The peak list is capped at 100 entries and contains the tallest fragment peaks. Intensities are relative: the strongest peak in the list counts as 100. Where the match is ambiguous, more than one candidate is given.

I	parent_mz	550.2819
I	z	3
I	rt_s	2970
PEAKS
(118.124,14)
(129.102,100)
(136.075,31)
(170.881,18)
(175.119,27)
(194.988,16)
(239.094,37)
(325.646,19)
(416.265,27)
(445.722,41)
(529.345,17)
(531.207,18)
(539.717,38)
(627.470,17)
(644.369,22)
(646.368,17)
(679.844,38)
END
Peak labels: 175.119 = y1; 416.265 = y4; 529.345 = y5; 644.369 = y6
Potential peptides:
1. SDGLKTQM(+15.99)QDIIAGR 90%
Molecular formula: C67H117N21O25S; Monoisotopic mass: 1647.8250 Da; Precursor error: -0.7 ppm; Backbone bonds with an ion: 4 of 14; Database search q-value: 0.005; Protein match: PTS system glucose-specific transporter subunit IICBA (BATR1942_04710, A0ABM5LVL4); Taxon: Bacillus atrophaeus; Neutral mass: 1647.824 Da

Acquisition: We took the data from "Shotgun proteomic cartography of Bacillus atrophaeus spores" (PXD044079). Species of origin: Bacillus atrophaeus ATCC 9372. Sample conditions: strain: ATCC 9372; material: spores; extract: SDS-PAGE single band, trypsin digest. Protease: trypsin. Measurements were performed with Q Exactive HF as the instrument.